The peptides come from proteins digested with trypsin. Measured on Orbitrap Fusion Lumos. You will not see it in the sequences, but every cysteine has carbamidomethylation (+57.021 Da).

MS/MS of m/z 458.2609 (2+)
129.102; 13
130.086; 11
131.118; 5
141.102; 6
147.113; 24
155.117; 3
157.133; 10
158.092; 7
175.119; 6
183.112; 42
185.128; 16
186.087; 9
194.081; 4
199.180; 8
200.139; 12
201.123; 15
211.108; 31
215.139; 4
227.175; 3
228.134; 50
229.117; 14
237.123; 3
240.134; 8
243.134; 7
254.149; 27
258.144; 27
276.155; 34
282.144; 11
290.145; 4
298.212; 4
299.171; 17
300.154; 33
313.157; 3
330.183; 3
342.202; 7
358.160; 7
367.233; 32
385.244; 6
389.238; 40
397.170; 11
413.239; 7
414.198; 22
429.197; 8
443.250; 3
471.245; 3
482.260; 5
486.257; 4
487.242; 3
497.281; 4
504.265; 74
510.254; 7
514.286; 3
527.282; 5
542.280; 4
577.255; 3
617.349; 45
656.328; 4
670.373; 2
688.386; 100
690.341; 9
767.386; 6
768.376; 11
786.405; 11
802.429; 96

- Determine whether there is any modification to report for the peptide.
  Negative.

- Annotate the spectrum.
  m/z 688.386: y(6)
m/z 802.429: y(7)
m/z 504.265: y(4)
m/z 228.134: b(2)
m/z 617.349: y(5)
m/z 389.238: y(3)
m/z 276.155: y(2)
m/z 300.154: internal ALD
m/z 211.108: b(2)-NH3
m/z 258.144: y(2)-H2O
m/z 147.113: y(1)
m/z 414.198: internal NALD
m/z 299.171: b(3)
m/z 185.128: internal AL
m/z 201.123: internal LD-CO
m/z 229.117: internal LD
m/z 129.102: y(1)-H2O
m/z 200.139: a(2)
m/z 282.144: b(3)-NH3
m/z 130.086: y(1)-NH3
m/z 157.133: internal AL-CO
m/z 186.087: internal NA
m/z 358.160: internal DLE
m/z 158.092: internal NA-CO
m/z 243.134: internal LE
m/z 413.239: internal ALDL
m/z 342.202: internal LDL
m/z 510.254: b(5)-NH3
m/z 527.282: b(5)
m/z 486.257: y(4)-H2O
m/z 215.139: internal LE-CO
m/z 471.245: internal LDLE
m/z 487.242: y(4)-NH3
m/z 670.373: y(6)-H2O

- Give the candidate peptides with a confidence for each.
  {"LNALDLEK": "99%"}